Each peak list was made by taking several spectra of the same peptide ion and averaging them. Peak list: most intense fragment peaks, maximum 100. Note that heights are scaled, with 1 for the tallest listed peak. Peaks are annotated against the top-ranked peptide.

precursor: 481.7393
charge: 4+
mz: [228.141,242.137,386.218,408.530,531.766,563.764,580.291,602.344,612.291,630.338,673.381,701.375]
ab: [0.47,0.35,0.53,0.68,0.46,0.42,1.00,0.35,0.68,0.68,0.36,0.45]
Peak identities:
* 563.764 = y10++
* 612.291 = y11++
* 408.530 = y11+++
* 386.218 = b4
* 242.137 = b5++
* 630.338 = b6
* 701.375 = b7
* 531.766 = y10-CH4SO++
* 580.291 = y11-CH4SO++
* 602.344 = a6
* 673.381 = a7
Candidate sequences:
1. RAGTPFAPGANPM[Oxidation]HGRDR	highly likely
PTMs: oxidation on M13
Elemental formula: C80H126N30O24S
Theoretical neutral mass: 1922.9282 Da
Share of listed intensity explained: 93%
Protein match: PFL-like enzyme TdcE (tdcE, P42632)
Residues: 629-646
Species: Escherichia coli

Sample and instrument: Species: Escherichia coli. MS2 fragmentation method: HCD.